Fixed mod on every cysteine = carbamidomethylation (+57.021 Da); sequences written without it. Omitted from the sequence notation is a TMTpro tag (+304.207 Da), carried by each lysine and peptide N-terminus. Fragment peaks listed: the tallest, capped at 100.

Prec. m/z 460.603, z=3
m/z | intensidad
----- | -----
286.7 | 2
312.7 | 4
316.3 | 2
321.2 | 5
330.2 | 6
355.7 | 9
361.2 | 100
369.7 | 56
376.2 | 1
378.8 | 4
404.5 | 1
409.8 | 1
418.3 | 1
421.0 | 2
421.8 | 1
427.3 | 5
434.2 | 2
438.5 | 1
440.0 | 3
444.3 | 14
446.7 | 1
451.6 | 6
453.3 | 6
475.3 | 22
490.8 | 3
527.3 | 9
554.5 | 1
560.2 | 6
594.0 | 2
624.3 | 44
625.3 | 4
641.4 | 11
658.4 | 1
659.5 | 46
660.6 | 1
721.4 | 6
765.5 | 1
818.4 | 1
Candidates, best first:
- AVPSPPPASPR 99%
Mods: only the fixed ones
Molecular formula: C56[13C]7H103N15[15N]2O17
Share of listed intensity explained: 84%
Bonds covered: 4 of 10
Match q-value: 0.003
Organism: Homo sapiens
Neutral mass: 1378.787 Da
Order taken from the database: A1-V2, P3-S4, P7-R11
Annotation:
y5+ 527.3
y6+ 624.3
y6++ 312.7
y7+ 721.4
y7++ 361.2
y9++ 453.3
b2+ 475.3
b4+ 659.5
b5++ 378.8
b6++ 427.3
y9-H2O++ 444.3
b4-H2O+ 641.4
b5-H2O++ 369.7
y6+ M+1 625.3
b4+ M+1 660.6

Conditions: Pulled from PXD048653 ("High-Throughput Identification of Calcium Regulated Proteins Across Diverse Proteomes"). Species sampled: Homo sapiens. Experimental condition: strain: HEK293T; material: cell lysate, soluble fraction after heating; treatment: thermal gradient 42-62 °C (PISA); fraction: 2. Proteins were cut into peptides with trypsin. Instrument: Orbitrap Eclipse; fragmentation: CID. Low-resolution MS/MS; allow 0.5 m/z on fragment masses.